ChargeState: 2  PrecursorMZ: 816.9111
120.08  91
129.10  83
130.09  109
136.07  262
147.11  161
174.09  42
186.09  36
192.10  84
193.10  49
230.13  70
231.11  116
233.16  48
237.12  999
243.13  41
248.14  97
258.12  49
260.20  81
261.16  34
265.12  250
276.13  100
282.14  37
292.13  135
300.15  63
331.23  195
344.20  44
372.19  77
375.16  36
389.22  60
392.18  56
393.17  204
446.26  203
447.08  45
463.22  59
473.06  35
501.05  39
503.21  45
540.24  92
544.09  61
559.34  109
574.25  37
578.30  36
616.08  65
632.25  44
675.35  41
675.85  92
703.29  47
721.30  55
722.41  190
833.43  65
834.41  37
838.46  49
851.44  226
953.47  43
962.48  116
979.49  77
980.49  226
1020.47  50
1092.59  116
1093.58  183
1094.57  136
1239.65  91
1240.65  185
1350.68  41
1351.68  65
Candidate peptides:
* TYQFLQ(+0.98)EYLDAIK (likely)
* TYQFLQEYLDAIK as its M+1 isotope (long shot)
Either deamidation, or the instrument picked a heavier isotope.
Protein: Serpin B4 (SERPINB4, P48594)
Position in protein: 112-124
Species: Homo sapiens
Neutral mass: 1631.808 Da
Matched peaks (best match): 120.08 = Imm-F; 129.10 = y_1-H2O; 130.09 = y_1-NH3; 136.07 = Imm-Y; 147.11 = y_1; 233.16 = int(FL-CO); 237.12 = a_2; 243.13 = int(LQ(+0.98)); 248.14 = int(QF-CO); 260.20 = y_2; 261.16 = int(FL); 265.12 = b_2; 276.13 = int(QF); 292.13 = int(YQ); 300.15 = int(LDA); 331.23 = y_3; 375.16 = b_3-H2O; 389.22 = int(QFL); 392.18 = int(YLD); 393.17 = b_3; 446.26 = y_4; 463.22 = int(YLDA); 540.24 = b_4; 559.34 = y_5; 675.85 = y_11-H2O 2+; 722.41 = y_6; 833.43 = y_7-H2O; 851.44 = y_7; 962.48 = y_8-H2O; 980.49 = y_8; 1093.58 = y_9; 1240.65 = y_10; 1350.68 = y_11-H2O; 1351.68 = y_11-NH3

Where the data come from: Material from Homo sapiens was analysed. The peptides come from proteins digested with trypsin. Acquired with HCD fragmentation.